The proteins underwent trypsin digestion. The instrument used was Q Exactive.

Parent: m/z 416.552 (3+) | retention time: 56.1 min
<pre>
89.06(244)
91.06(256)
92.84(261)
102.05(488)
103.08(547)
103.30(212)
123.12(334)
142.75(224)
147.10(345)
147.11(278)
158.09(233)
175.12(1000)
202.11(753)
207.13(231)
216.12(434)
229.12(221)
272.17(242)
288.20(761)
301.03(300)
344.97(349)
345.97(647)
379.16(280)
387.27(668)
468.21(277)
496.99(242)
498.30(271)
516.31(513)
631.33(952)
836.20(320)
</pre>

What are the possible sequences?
{"ETTTALDEVLR": "secure, 99%"}

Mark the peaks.
175.12,y1
631.33,y5
288.20,y2
387.27,y3
516.31,y4
102.05,a1
498.30,y4-H2O
158.09,y1-NH3
229.12,int(LD)

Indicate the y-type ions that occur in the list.
y1, y2, y3, y4 and y5.

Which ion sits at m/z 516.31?
m/z 516.31 represents y4, namely the last 4 residues (EVLR), charge 1+.